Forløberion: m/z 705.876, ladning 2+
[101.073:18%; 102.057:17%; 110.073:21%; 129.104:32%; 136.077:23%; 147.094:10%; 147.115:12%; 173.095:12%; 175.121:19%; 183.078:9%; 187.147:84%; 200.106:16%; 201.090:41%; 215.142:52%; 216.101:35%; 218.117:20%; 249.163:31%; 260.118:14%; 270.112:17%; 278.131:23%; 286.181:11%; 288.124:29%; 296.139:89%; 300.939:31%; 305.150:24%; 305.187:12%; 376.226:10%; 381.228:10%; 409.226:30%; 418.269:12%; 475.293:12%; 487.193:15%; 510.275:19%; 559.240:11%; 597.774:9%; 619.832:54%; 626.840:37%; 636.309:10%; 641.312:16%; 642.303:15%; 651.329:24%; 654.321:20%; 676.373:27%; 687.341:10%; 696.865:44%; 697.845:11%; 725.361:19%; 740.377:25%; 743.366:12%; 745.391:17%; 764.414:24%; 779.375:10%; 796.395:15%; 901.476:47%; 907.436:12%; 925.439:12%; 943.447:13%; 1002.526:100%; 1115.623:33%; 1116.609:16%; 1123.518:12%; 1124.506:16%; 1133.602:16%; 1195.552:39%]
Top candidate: ASHITHLYNAQR (firm)
Formula: C61H95N21O18; Calculated mass: 1409.7164 Da; Matched intensity: 34%; Cleavages seen: 7 of 11; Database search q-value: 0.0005; Measured neutral mass: 1409.737 Da; Stretches of unproven order: A1-S2, Y8-Q11
Explained peaks:
[101.073:18% immonium Q; 102.057:17% ?; 110.073:21% immonium H; 129.104:32% ?; 136.077:23% immonium Y; 147.094:10% ?; 147.115:12% ?; 173.095:12% ?; 175.121:19% y1; 183.078:9% ?; 187.147:84% ?; 200.106:16% ?; 201.090:41% ?; 215.142:52% ?; 216.101:35% ?; 218.117:20% ?; 249.163:31% ?; 260.118:14% ?; 270.112:17% ?; 278.131:23% b3-18; 286.181:11% ?; 288.124:29% ?; 296.139:89% b3; 300.939:31% ?; 305.150:24% ?; 305.187:12% ?; 376.226:10% ?; 381.228:10% a4; 409.226:30% b4; 418.269:12% ?; 475.293:12% ?; 487.193:15% ?; 510.275:19% b5; 559.240:11% ?; 597.774:9% ?; 619.832:54% ?; 626.840:37% y10^2; 636.309:10% ?; 641.312:16% ?; 642.303:15% ?; 651.329:24% y5; 654.321:20% ?; 676.373:27% ?; 687.341:10% ?; 696.865:44% precursor-18^2; 697.845:11% ?; 725.361:19% ?; 740.377:25% ?; 743.366:12% ?; 745.391:17% ?; 764.414:24% y6; 779.375:10% ?; 796.395:15% ?; 901.476:47% y7; 907.436:12% ?; 925.439:12% ?; 943.447:13% ?; 1002.526:100% y8; 1115.623:33% ?; 1116.609:16% ?; 1123.518:12% ?; 1124.506:16% ?; 1133.602:16% ?; 1195.552:39% ?]

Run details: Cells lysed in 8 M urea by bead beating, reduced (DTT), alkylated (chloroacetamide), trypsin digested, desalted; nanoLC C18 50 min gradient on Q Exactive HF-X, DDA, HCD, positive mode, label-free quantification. Sample conditions: material: bacterial cells; medium: meat simulation medium; time: exponential growth phase. Cleaved with trypsin. The peptide ions were fragmented by HCD; the mass spectrometer was Q Exactive HF-X.